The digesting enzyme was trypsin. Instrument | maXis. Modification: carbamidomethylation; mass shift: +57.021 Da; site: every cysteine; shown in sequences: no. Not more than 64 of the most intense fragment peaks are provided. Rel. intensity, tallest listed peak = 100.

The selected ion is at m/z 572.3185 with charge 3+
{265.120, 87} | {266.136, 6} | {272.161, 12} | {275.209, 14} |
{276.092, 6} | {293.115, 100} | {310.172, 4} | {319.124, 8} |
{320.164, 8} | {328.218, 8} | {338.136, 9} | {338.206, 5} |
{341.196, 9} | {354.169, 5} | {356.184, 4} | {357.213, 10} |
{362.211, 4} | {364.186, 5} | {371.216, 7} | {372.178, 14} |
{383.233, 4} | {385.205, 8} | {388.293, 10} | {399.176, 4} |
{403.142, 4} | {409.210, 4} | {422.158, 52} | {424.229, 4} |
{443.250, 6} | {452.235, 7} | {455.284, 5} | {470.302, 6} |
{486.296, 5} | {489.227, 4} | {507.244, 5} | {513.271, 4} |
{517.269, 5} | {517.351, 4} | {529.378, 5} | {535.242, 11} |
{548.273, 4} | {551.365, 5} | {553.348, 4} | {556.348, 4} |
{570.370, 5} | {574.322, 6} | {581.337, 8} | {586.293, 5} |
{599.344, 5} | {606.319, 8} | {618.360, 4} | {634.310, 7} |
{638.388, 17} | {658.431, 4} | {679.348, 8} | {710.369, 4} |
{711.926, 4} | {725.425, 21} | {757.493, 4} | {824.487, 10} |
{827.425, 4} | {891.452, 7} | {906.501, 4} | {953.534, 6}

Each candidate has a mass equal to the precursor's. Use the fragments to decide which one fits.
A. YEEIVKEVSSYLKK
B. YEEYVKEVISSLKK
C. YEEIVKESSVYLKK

A, sequence YEEIVKEVSSYLKK. Totals of matched b and y ions: 13 for A, 5 for B and 11 for C.

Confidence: confident, 99%
Matched peaks: y2 at 275.209; y3 at 388.293; y4 at 551.365; y5 at 638.388; y6 at 725.425; y7 at 824.487; y8 at 953.534; y12^2 at 711.926; b2 at 293.115; b3 at 422.158; b4 at 535.242; b5 at 634.310; b7 at 891.452; a2 at 265.120; a4 at 507.244; a5 at 606.319; internal SSY at 338.136; internal EEI-H2O at 354.169; internal VKE at 357.213; internal SYL at 364.186; internal EEI at 372.178; internal EIVK at 470.302